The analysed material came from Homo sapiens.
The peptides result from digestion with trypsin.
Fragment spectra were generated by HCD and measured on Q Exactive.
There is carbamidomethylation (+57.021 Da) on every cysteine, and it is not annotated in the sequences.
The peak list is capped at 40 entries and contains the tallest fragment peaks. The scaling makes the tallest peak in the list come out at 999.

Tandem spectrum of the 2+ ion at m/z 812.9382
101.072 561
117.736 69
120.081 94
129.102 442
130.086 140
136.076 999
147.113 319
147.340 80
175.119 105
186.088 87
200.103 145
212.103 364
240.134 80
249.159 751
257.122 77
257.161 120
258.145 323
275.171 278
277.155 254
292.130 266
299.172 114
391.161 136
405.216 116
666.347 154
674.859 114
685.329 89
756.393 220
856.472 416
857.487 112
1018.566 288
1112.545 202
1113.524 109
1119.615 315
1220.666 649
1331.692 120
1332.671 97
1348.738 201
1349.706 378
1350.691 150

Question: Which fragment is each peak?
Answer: [(147.113, "y1 +K"), (275.171, "y2 +Q"), (1018.566, "y8"), (1119.615, "y9 +T"), (1220.666, "y10 +T"), (1348.738, "y11 +Q"), (674.859, "y11++"), (756.393, "y12++ +Y"), (277.155, "b2 +IY"), (405.216, "b3 +Q"), (1350.691, "b11"), (129.102, "y1-H2O"), (130.086, "y1-NH3"), (257.161, "y2-H2O"), (258.145, "y2-NH3"), (1331.692, "y11-NH3"), (666.347, "y11-NH3++"), (249.159, "a2"), (292.130, "YQ internal"), (101.072, "imm(Q)"), (120.081, "imm(F)"), (136.076, "imm(Y)")]

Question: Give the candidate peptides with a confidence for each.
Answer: {"IYQTTTERPFIQK": "99%"}